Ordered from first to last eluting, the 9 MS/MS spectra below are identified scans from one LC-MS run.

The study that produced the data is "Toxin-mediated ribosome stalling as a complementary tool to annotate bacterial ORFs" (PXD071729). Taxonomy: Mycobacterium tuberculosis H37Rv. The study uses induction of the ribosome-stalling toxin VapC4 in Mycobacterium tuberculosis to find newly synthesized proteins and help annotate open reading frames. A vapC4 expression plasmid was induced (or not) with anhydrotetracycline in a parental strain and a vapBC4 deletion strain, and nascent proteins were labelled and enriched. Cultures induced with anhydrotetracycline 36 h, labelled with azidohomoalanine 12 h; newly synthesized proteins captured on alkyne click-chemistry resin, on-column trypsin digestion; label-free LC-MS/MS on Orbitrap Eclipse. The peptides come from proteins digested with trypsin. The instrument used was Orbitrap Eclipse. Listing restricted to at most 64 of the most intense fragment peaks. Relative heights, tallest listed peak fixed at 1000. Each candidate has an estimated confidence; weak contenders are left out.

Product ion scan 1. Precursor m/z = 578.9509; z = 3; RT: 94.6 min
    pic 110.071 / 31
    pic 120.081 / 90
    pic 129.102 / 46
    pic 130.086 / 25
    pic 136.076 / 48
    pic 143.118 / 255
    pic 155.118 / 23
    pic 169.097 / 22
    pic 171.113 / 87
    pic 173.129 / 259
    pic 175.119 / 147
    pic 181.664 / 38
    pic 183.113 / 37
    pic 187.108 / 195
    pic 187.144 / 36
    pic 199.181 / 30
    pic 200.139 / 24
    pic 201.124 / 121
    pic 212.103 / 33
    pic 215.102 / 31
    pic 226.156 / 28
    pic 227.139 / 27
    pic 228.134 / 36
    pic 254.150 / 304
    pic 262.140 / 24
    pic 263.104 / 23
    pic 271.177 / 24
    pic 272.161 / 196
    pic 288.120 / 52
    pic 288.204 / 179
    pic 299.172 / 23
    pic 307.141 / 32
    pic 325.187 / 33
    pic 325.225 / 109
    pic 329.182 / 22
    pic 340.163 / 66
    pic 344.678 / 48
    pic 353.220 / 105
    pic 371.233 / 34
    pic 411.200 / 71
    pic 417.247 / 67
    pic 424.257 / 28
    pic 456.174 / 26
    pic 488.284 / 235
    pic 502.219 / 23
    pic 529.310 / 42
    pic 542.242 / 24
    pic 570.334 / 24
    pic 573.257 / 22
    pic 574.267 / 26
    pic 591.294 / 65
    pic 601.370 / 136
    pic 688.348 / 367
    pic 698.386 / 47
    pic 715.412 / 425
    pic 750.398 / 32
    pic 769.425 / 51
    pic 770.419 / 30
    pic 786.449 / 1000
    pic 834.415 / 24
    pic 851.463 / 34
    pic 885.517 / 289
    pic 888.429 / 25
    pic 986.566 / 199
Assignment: DVSEAAFDLVPNQAMK, very likely
Fragment ions:
immonium F	120.08
y1-H2O	129.10
y1-NH3	130.09
a2	187.11
b2	215.10
y6²⁺	344.68
b5	502.22
b6	573.26
y5-NH3	574.27
y5	591.29
y6	688.35
Probably co-isolated: GLTVANLAELR (2+, m/z 578.84): b2 171.11, y1 175.12, b3 272.16, y2 288.20, b4 371.23, y3 417.25, y4 488.28, y5 601.37, y6 715.41, y7 786.45, y8 885.52, y9 986.57

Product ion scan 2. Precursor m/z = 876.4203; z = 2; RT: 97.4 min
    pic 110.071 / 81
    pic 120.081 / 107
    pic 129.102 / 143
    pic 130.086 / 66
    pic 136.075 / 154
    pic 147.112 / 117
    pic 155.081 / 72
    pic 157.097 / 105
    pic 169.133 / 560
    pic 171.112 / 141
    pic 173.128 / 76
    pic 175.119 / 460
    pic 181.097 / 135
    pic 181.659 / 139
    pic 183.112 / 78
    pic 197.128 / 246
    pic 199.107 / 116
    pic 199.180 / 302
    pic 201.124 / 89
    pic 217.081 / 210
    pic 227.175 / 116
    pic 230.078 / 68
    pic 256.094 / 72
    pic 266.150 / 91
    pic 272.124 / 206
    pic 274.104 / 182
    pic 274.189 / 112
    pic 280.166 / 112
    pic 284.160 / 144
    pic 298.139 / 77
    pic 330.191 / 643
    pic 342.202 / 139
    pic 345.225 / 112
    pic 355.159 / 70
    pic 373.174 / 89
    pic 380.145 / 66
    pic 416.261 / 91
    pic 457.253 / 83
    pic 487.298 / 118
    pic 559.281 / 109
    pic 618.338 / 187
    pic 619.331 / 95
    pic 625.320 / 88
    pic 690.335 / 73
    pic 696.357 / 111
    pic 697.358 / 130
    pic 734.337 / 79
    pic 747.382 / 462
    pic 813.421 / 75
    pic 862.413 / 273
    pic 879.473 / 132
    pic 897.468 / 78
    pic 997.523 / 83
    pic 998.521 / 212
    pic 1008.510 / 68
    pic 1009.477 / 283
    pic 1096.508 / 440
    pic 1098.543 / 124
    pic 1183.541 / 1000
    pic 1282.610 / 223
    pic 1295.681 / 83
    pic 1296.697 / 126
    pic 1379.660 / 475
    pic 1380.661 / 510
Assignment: VGDTPVSSFDEMAAAVR, near certain
Fragment ions:
immonium F	120.08
a2	129.10
b2	157.10
int. PV-CO	169.13
int. AV	171.11
y1	175.12
int. TP-H2O	181.10
int. PV	197.13
int. TP	199.11
int. DT	217.08
int. GDT-H2O	256.09
int. PVS-H2O	266.15
b3	272.12
int. GDT	274.10
y2	274.19
int. PVS	284.16
y3	345.23
b4-H2O	355.16
b4	373.17
y4	416.26
y5	487.30
y6	618.34
y13²⁺	690.34
y7	747.38
y8	862.41
y9	1009.48
y10	1096.51
y11	1183.54
y12	1282.61
y13	1379.66
y13 M+1	1380.66
Probably co-isolated: LLDNPTVTSIASEYVK (2+, m/z 875.47): y1 147.11, b2 227.18, b3 342.20, y5 625.32, y6 696.36, y9 997.52

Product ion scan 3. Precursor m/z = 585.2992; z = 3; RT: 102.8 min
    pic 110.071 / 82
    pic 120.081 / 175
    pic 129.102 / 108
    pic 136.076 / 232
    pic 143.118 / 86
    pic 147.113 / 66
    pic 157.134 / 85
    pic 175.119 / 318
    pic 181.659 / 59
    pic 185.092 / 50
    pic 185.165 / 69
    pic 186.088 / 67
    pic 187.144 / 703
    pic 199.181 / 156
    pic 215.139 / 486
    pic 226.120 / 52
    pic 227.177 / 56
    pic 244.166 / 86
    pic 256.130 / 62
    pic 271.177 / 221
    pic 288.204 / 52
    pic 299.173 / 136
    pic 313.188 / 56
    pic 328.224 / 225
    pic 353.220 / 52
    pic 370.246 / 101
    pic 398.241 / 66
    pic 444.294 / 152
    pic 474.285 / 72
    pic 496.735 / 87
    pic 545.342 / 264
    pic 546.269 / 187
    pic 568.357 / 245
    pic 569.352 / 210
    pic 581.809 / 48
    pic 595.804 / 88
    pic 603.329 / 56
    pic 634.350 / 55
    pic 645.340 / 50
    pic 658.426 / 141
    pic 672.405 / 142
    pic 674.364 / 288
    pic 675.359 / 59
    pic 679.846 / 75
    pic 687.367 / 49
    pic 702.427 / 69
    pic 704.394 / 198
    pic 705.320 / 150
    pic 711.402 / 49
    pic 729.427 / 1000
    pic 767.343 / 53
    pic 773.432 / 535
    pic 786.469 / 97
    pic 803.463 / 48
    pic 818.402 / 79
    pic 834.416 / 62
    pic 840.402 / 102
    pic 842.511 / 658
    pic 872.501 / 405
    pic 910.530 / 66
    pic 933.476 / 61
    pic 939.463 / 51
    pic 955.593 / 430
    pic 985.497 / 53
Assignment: FTTAEEMSAQLTGVLR, very likely
Fragment ions:
immonium F	120.08
y1	175.12
y2-NH3	271.18
y2	288.20
y3-NH3	370.25
y4	444.29
y5	545.34
y6	658.43
Probably co-isolated: TLLLGSPSLLR (2+, m/z 585.37): b2 215.14, b3 328.22, y6 672.41, y7 729.43, y8 842.51, y9 955.59

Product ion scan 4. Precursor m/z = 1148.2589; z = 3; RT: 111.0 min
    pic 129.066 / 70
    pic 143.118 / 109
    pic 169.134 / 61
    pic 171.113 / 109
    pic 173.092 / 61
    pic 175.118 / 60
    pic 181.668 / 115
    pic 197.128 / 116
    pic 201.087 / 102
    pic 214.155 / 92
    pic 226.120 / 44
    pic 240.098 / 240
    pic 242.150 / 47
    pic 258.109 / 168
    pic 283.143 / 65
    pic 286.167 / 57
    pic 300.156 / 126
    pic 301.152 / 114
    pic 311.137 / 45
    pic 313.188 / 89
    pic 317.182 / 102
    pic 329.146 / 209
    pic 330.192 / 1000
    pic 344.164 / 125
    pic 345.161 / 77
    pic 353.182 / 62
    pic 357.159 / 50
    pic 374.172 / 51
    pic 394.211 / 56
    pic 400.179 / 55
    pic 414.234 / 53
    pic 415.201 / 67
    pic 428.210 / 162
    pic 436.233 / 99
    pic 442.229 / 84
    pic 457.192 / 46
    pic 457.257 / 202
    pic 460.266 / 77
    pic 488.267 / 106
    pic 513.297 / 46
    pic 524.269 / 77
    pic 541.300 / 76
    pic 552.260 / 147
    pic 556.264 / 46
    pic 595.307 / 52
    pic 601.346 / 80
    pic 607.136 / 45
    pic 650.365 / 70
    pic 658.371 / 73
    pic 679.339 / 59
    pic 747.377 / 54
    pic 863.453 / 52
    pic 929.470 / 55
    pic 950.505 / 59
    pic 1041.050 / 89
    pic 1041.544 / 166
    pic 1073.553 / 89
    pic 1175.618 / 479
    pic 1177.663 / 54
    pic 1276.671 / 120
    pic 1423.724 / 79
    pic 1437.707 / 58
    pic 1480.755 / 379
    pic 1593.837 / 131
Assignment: VAEQIAC[Carbamidomethyl]LTAAGIPVM[Oxidation]AHIGFTPQSVNTLGGFR, very likely
Fragment ions:
a2	143.12
b2	171.11
y1	175.12
int. AGI	242.15
int. SVN-H2O	283.14
b3	300.16
int. SVN	301.15
int. AEQ-H2O	311.14
int. QIA	313.19
int. AEQ	329.15
int. PVM[Oxidation]	344.16
int. IAC[Carbamidomethyl]	345.16
int. PVM[Oxidation]A	415.20
b4	428.21
y4	436.23
int. AEQI	442.23
b5-NH3	524.27
b5	541.30
int. PVM[Oxidation]AH	552.26
b6-NH3	595.31
y6	650.37
y7-NH3	747.38
y9	950.51
y11	1175.62
y12	1276.67
y13	1423.72
y14	1480.76
y15	1593.84

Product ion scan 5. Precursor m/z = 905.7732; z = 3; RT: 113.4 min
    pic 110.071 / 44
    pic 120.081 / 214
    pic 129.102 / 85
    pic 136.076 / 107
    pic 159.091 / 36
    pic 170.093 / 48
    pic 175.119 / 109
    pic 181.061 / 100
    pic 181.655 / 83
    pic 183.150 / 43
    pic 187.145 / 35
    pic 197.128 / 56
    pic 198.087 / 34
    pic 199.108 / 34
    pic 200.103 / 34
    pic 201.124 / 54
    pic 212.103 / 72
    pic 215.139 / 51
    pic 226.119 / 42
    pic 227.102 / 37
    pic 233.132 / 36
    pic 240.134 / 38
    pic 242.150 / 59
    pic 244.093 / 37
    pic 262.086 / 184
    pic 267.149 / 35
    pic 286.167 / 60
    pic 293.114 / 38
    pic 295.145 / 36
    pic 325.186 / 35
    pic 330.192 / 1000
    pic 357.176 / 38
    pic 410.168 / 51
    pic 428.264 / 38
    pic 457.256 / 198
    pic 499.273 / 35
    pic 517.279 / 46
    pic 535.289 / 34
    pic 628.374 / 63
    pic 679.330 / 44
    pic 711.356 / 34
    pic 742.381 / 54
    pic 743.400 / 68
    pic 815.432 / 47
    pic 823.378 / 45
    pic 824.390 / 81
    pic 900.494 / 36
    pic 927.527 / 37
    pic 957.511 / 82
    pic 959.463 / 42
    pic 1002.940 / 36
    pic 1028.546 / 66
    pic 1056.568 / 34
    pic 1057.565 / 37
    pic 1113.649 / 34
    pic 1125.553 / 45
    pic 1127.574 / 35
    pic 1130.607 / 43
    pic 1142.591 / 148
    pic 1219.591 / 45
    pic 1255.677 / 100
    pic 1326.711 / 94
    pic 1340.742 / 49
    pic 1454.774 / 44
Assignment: NM[Oxidation]MQAFFFDLQAINAGGSRPEGIGK, very likely
Fragment ions:
immonium F	120.08
y1-H2O	129.10
b2-CH4SO	198.09
b2	262.09
int. DLQ	357.18
int. FFD	410.17
y9	900.49
y10	957.51
y11	1028.55
y12	1142.59
y13	1255.68
y14	1326.71
y15	1454.77

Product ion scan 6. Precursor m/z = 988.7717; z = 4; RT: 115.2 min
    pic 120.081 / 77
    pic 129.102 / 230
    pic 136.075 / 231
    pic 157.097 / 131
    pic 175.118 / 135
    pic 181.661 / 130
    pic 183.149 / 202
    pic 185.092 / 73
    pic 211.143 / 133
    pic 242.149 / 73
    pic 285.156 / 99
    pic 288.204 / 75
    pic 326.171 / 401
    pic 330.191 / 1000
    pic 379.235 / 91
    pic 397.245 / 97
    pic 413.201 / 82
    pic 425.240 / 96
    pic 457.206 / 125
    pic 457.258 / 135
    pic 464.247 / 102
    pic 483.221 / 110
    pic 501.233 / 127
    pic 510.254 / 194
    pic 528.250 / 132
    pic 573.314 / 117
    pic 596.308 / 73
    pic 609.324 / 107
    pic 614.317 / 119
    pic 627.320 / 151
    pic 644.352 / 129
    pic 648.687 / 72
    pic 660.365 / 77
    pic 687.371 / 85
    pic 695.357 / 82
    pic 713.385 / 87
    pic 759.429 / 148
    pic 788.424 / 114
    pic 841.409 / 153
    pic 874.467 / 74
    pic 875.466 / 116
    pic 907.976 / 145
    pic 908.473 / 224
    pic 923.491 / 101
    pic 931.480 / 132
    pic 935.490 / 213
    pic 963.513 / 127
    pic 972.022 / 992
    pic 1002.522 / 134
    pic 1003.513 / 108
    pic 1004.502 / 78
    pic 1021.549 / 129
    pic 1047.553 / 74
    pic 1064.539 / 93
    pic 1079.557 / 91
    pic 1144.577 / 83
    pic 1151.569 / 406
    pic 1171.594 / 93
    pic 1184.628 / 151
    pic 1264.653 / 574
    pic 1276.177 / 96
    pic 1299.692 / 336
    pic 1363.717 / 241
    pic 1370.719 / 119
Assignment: GVQPMLDAVVDYLPSPLDVPPAIGHAPAKEDEEVVRK, very likely
Fragment ions:
a2	129.10
immonium Y	136.08
b2	157.10
int. AIG	242.15
b3	285.16
int. PLD	326.17
int. PPAI	379.24
int. SPLD	413.20
int. PLDV	425.24
int. PSPLD	510.25
int. PMLDA	528.25
int. PPAIGH	573.31
int. PSPLDV	609.32
int. PMLDAV	627.32
y6	759.43
y7	874.47
y17²⁺	923.49
y18-NH3²⁺	963.51
y18²⁺	972.02
y8	1003.51
y19²⁺	1021.55
y29³⁺	1047.55
y10-H2O	1184.63
y24²⁺	1276.18
y11	1299.69
y12	1370.72

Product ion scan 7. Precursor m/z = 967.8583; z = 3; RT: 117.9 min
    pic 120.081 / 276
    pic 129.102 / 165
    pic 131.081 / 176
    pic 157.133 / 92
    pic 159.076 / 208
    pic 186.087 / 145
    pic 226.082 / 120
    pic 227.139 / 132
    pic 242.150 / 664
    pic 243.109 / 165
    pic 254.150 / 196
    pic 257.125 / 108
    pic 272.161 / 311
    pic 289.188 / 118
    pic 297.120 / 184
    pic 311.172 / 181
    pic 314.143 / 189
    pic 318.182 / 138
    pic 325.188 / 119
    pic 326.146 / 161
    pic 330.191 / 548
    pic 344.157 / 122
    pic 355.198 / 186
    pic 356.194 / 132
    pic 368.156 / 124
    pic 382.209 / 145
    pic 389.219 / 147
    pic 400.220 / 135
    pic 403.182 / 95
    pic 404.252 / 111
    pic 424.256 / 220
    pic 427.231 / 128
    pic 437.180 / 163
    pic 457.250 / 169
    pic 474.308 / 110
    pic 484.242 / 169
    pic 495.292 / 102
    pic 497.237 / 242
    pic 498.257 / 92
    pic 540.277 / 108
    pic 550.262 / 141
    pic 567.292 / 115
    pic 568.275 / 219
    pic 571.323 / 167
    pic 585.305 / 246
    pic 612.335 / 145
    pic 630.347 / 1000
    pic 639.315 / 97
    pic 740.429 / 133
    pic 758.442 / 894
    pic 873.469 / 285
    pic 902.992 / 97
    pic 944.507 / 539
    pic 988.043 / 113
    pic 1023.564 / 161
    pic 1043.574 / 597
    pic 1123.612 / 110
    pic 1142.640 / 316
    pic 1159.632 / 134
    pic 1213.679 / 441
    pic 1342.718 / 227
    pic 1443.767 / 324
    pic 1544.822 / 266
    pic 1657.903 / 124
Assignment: SALQNAASIAGLFLTTEAVVADKPEKEK, near certain
Fragment ions:
immonium F	120.08
y1-H2O	129.10
a2	131.08
b2	159.08
int. NA	186.09
int. LQ	242.15
int. QN	243.11
b3-H2O	254.15
int. NAA	257.13
b3	272.16
int. GLF	318.18
int. NAAS	344.16
int. KPE	355.20
int. LQN	356.19
b4-H2O	382.21
int. AGLF	389.22
b4	400.22
int. TTEA	403.18
y3	404.25
int. ALQN	427.23
int. PEKE	484.24
b5-NH3	497.24
b6-H2O	567.29
b6-NH3	568.28
b6	585.31
y5-H2O	612.34
y5	630.35
b7-NH3	639.32
y6-H2O	740.43
y6	758.44
y7	873.47
y16²⁺	902.99
y8	944.51
y18²⁺	988.04
y19²⁺	1023.56
y9	1043.57
y21²⁺	1123.61
y10	1142.64
y11	1213.68
y12	1342.72
y13	1443.77
y14	1544.82
y15	1657.90

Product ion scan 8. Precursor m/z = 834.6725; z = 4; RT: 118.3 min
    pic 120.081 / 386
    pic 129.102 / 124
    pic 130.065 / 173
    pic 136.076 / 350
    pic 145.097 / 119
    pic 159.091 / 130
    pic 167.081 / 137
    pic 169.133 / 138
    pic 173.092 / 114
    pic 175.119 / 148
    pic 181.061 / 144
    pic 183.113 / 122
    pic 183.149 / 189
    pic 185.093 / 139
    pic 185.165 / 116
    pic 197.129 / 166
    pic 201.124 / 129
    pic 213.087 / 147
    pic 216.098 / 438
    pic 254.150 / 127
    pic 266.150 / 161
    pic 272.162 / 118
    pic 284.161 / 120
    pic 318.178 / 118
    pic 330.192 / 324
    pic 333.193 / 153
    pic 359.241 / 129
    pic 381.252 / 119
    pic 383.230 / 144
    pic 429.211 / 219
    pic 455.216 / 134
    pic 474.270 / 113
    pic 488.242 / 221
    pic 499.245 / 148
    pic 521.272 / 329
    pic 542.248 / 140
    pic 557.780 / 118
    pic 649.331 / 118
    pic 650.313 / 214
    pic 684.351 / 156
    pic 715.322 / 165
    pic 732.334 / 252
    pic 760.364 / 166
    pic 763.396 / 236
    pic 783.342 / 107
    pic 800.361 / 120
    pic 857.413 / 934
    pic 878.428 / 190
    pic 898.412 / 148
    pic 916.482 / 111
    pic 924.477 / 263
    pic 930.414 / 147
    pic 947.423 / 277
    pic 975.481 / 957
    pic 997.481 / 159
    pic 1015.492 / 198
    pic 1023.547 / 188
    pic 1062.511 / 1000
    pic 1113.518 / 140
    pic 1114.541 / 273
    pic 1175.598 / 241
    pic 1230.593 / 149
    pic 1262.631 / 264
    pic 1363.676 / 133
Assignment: SQPSTANGGFPSVVVTAVTATTSISPDIESTWK, very likely
Fragment ions:
immonium F	120.08
y1-H2O	129.10
int. TA-CO	145.10
immonium W	159.09
int. PS-H2O	167.08
int. TA	173.09
int. VT-H2O	183.11
int. PS	185.09
int. VT	201.12
int. PD	213.09
b2	216.10
int. VTA-H2O	254.15
int. PSV-H2O	266.15
int. VTA	272.16
int. PSV	284.16
y2	333.19
int. PSVV	383.23
int. PDIE	455.22
y8²⁺	488.24
y4	521.27
int. PDIES	542.25
y5	650.31
y6	763.40
b9	800.36
y7	878.43
b10	947.42
y8	975.48
y9	1062.51
y10	1175.60
y11	1262.63
y12	1363.68

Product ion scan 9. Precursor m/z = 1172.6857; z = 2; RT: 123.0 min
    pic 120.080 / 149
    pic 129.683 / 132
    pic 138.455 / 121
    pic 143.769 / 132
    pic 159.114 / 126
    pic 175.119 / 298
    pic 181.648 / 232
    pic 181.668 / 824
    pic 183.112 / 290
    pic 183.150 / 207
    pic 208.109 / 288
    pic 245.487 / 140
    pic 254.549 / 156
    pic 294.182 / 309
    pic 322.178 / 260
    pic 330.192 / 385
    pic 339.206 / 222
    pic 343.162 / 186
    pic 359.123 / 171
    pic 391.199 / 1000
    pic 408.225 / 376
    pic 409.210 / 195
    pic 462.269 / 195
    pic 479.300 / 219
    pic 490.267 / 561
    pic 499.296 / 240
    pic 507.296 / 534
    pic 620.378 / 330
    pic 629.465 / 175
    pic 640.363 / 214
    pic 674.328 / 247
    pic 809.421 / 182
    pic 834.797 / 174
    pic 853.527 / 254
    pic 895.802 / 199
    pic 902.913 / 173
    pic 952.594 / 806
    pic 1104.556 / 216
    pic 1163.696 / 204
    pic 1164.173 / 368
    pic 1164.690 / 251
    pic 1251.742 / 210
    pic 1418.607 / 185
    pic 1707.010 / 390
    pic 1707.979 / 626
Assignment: QPISVIPTGSIALDVALGIGGLPR, very likely
Fragment ions:
y1	175.12
b2-H2O	208.11
b3-NH3	322.18
b3	339.21
int. PTGS	343.16
b4-H2O	408.23
b4-NH3	409.21
y5	499.30
b5-H2O	507.30
b6-H2O	620.38
y9	853.53
y10	952.59
precursor-NH3²⁺	1164.17
y13	1251.74